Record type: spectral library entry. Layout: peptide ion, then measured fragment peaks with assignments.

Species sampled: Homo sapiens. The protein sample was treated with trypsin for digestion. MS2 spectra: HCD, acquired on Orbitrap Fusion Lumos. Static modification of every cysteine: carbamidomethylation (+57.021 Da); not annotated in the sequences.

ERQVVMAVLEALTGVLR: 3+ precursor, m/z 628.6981
120.080   7;
140.143   18;
175.118   13 <y1>;
181.096   22;
202.106   6;
215.138   9 <internal-LT>;
243.133   24 <internal-LE>;
288.202   6 <y2>;
294.181   7;
314.170   11 <internal-LEA>;
387.271   8 <y3>;
393.717   10;
407.714   26 <b7^2+>;
444.292   60 <y4>;
457.249   25 <b8^2+>;
513.792   14 <b9^2+>;
528.778   5;
545.339   65 <y5>;
578.312   13 <b10^2+>;
612.345   12 <b5>;
613.830   5 <b11^2+>;
658.424   60 <y6>;
701.310   8;
720.898   7 <b13^2+>;
729.460   69 <y7>;
743.384   22 <b6>;
786.430   5 <a7>;
800.393   9;
814.423   75 <b7>;
832.348   14;
840.493   8 <y8-H2O>;
858.503   71 <y8>;
885.497   12 <a8>;
913.491   100 <b8>;
927.424   8;
945.432   10;
971.587   39 <y9>;
1026.577   16 <b9>;
1155.614   7 <b10>;
1226.656   12 <b11>
Confidence in the match: secure